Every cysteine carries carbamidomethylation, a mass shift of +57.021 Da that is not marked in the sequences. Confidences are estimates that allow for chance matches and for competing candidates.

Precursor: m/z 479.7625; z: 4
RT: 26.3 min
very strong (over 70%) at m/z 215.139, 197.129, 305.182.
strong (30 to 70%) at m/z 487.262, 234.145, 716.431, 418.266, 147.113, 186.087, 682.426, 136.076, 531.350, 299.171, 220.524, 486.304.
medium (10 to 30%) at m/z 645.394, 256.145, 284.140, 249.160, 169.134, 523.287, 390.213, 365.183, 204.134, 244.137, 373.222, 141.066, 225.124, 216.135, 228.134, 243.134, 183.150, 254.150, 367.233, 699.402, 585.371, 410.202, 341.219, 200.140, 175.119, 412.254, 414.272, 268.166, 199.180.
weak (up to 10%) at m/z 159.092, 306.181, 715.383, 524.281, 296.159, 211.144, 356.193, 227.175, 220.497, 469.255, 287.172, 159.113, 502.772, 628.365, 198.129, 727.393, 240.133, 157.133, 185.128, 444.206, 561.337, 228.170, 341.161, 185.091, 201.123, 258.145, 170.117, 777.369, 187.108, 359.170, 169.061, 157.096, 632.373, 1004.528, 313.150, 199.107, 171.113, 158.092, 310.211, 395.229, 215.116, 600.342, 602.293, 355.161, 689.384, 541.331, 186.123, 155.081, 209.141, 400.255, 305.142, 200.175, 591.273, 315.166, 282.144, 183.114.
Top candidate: KVSVFAEKDPSQIPWGK (0.99)
Mods: none | Precursor error: +0.3 ppm | Explained intensity: 17% | Cleavages seen: 10 of 16 | From protein: Glyceraldehyde-3-phosphate dehydrogenase (PF3D7_1462800, Q8IKK7) | Position in protein: 73-89 | Protein's organism: Plasmodium falciparum | Neutral mass: 1915.021 Da
Assignments:
487.26  y4
147.11  y1
390.21  y3
204.13  y2
244.14  y4(2+)
414.27  b4
159.09  immonium W
715.38  b13(2+)
211.14  b2-NH3
356.19  y6-NH3(2+)
469.26  y4-H2O
502.77  b9(2+)
561.34  b5
228.17  b2
187.11  y2-NH3
632.37  b6
1004.53  b9
600.34  y5
186.12  y2-H2O
200.18  a2

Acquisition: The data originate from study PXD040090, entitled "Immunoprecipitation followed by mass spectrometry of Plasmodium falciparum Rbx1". The sample is from Plasmodium falciparum 3D7. Recorded for this sample: genotype: episomal PfRbx1-myc expression; treatment: Myc-Trap immunoprecipitation; extract: anti-Myc immunoprecipitate eluate. Digested with trypsin. Fragmentation was carried out by HCD, with Q Exactive HF as the instrument.